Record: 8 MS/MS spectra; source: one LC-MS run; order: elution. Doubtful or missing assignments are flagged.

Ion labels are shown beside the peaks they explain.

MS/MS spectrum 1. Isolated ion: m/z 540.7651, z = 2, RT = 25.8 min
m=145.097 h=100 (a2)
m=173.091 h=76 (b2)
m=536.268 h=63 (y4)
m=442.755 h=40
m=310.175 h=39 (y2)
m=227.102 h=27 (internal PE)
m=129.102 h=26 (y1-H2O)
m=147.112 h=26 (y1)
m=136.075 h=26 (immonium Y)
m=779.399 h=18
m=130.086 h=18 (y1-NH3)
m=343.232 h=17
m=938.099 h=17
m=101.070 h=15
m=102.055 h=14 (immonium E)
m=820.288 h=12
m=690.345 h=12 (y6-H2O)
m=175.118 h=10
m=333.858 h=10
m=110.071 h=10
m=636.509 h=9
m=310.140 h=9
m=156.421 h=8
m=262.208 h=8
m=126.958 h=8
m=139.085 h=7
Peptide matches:
* TAEAATPEYK: 90%
Chemical formula: C47H73N11O18

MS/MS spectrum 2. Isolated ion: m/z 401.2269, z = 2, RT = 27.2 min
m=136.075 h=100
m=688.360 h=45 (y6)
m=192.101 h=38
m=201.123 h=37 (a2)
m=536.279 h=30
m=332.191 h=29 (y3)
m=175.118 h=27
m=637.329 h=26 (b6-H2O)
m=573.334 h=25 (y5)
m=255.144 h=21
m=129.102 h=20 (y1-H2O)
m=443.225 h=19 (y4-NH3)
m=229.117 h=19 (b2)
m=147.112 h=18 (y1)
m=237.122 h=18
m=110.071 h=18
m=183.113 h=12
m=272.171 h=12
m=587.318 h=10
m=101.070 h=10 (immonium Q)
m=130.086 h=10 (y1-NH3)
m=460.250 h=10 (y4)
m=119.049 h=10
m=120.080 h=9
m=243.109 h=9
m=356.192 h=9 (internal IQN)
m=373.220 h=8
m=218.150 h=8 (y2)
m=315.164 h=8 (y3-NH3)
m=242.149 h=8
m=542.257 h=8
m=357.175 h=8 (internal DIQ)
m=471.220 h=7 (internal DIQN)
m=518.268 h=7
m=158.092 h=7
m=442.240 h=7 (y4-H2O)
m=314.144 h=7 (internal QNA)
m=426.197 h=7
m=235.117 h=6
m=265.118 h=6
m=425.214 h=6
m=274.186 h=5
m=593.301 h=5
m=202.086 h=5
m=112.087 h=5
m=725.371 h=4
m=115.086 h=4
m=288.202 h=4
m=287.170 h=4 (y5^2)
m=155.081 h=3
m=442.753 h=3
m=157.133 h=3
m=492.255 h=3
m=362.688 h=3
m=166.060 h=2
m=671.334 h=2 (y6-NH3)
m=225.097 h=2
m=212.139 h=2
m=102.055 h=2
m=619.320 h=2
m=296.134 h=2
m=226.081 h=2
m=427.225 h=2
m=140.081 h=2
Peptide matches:
* IDIQNAK: 98%
Chemical formula: C34H60N10O12

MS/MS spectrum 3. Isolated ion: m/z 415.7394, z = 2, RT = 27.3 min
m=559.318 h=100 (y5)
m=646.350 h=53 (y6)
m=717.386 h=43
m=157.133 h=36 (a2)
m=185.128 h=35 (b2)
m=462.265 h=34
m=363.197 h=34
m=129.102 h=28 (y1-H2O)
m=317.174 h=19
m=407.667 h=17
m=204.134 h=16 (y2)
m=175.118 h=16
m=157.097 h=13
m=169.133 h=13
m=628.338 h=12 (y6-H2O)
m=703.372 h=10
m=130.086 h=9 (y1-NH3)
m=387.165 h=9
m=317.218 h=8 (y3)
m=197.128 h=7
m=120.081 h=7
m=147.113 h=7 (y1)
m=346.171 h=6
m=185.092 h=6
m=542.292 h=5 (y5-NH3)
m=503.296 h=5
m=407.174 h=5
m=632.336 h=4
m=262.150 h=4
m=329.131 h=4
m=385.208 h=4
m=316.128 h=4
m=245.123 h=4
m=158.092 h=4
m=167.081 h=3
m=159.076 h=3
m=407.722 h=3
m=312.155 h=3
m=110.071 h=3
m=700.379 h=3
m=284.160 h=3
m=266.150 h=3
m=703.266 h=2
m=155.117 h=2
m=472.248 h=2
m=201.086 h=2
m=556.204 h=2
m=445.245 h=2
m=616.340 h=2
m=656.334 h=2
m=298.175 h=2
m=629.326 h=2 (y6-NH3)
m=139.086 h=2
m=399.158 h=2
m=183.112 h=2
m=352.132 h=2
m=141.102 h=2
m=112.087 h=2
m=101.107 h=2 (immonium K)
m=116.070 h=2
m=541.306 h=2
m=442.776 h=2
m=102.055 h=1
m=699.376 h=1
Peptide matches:
* AISQNIGK: 80%

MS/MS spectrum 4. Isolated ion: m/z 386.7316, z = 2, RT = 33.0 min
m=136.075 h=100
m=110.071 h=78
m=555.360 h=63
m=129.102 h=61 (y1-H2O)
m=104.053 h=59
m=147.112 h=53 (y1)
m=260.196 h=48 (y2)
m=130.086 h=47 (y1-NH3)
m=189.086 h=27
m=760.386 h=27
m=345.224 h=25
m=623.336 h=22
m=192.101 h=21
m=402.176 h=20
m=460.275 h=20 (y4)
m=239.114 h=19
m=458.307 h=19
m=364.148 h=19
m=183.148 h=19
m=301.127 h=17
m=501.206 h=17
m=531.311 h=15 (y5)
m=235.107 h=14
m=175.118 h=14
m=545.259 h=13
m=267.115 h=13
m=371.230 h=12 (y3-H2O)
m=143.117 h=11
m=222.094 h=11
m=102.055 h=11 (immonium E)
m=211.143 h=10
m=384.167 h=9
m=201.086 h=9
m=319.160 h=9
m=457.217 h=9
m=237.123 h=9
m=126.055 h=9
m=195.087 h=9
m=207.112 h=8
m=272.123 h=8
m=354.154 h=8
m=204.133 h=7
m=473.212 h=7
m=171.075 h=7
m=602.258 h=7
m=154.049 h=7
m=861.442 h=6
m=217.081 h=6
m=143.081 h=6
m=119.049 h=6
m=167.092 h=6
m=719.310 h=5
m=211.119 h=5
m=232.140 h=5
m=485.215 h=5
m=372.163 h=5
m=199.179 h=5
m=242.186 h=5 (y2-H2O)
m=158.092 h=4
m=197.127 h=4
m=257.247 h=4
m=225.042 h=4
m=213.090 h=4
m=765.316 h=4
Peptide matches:
* AGIAAEIK: 80%

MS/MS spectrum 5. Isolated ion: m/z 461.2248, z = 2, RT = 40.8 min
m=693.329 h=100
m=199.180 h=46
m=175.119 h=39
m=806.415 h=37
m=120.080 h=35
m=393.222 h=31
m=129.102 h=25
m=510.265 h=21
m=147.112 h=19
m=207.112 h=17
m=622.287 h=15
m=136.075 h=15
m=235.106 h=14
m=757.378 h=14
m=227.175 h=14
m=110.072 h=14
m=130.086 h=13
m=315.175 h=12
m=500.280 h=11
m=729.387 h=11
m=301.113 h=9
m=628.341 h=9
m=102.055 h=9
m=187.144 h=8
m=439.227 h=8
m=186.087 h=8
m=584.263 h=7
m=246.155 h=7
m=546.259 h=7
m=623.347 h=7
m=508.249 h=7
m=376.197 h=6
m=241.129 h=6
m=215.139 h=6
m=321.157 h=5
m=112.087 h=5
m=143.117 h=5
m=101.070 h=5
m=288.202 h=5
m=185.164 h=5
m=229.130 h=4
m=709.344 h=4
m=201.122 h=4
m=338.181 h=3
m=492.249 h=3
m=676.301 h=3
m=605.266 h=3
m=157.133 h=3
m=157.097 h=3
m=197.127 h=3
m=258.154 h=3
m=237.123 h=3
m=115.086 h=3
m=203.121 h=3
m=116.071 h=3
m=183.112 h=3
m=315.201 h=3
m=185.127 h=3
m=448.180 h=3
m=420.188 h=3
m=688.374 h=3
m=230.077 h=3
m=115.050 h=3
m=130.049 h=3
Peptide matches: unassigned
Some peaks fit a peptide that may have been co-isolated: TRLEQEIATYR, charge 3, m/z 460.58; its peaks: 175.12: y1 | 258.15: b2 | 338.18: y2 | 439.23: y3 | 500.28: b4 | 510.27: y4 | 623.35: y5 | 628.34: b5

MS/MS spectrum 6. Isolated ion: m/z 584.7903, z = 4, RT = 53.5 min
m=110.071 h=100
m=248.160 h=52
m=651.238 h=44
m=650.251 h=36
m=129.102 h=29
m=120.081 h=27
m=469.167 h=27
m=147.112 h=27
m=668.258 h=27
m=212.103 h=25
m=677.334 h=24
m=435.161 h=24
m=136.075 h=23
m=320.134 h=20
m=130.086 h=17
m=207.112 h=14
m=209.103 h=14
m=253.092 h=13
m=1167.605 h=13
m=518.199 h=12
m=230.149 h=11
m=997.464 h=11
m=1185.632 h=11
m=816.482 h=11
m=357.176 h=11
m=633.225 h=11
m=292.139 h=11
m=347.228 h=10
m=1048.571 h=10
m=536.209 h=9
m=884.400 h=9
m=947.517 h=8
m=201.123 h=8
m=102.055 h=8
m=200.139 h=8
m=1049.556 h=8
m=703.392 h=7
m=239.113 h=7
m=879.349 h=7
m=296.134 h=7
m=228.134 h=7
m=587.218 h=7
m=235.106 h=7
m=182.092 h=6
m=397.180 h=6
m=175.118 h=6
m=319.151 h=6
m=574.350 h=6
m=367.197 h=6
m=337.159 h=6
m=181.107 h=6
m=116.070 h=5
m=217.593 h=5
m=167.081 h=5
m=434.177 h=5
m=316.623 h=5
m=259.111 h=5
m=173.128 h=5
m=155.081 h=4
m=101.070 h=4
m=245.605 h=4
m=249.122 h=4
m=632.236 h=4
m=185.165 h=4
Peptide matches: unknown
Some peaks fit a peptide that may have been co-isolated: QAHDTDPNLSAHTMLENLVTK, charge 4, m/z 584.54; its peaks: 147.11: y1 | 248.16: y2 | 337.16: b3 | 347.23: y3 | 816.48: y7 | 947.52: y8 | 1048.57: y9 | 1185.63: y10

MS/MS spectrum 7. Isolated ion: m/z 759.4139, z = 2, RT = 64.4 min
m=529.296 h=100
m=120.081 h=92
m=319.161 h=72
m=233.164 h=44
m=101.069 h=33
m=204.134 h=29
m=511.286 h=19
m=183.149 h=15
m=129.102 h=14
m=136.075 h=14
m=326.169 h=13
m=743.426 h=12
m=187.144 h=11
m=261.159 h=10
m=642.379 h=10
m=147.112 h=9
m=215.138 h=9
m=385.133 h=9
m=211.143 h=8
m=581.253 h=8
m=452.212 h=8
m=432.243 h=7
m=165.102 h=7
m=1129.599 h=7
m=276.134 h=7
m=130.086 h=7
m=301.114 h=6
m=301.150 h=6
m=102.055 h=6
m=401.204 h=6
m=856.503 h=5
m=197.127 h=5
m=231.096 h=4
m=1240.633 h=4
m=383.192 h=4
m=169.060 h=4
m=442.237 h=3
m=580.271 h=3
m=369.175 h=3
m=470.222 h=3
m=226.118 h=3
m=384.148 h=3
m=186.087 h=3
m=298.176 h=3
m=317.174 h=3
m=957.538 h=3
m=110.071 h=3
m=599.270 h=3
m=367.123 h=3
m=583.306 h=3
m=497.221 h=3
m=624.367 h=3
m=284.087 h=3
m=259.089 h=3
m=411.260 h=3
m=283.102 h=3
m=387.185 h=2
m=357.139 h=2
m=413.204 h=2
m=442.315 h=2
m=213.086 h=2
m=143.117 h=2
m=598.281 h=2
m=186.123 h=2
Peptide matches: unassigned

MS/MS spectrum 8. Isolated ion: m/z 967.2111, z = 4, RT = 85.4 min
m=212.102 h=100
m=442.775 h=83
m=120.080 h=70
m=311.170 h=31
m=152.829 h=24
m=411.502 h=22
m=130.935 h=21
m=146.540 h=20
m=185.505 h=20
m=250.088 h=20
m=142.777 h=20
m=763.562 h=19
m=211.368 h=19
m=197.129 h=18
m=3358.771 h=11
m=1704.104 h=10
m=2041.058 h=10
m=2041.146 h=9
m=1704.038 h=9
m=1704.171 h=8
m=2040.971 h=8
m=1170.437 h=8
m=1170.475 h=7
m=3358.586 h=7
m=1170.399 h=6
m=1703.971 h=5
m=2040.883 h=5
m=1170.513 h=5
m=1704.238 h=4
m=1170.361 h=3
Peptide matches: no confident match

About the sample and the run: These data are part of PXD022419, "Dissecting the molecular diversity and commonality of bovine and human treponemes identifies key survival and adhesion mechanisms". Sample details: material: cell pellet. Proteins were proteolysed with trypsin. Spectra from Q Exactive.